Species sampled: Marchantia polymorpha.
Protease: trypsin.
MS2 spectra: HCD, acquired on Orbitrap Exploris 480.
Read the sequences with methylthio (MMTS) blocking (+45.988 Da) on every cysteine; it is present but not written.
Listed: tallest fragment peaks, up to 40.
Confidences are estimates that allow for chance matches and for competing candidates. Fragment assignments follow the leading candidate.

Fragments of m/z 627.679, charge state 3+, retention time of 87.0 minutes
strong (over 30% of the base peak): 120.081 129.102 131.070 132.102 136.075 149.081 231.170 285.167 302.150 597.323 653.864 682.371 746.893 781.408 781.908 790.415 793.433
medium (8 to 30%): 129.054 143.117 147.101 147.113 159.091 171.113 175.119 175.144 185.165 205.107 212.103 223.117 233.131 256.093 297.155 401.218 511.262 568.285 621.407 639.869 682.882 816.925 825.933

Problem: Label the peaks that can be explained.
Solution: 120.081 is imm(F), 132.102 is y1, 143.117 is int LG-CO, 171.113 is int LG, 231.170 is y2, 285.167 is b2, 302.150 is int PGF, 401.218 is int PGFV, 511.262 is b4, 568.285 is b5, 597.323 is b11^2, 653.864 is b12^2, 682.371 is b13^2, 746.893 is b14^2, 781.408 is b15-H2O^2, 781.908 is b15-NH3^2, 790.415 is b15^2, 793.433 is b7, 816.925 is b16-H2O^2, 825.933 is b16^2

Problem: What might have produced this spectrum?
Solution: RQPEGPKPGFVLGESAVL (very high)

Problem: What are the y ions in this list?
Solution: y1 and y2.

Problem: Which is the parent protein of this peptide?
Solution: 60S ribosomal protein L21 (AXG93_3893s1150, A0A176WA97), residues 130 to 147.

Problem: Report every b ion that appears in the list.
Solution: b2, b4, b5, b7, b11, b12, b13, b14, b15 and b16.

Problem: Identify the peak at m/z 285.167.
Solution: m/z: 285.167 | Ion: b2 | Description: the first 2 residues (RQ), charge 1+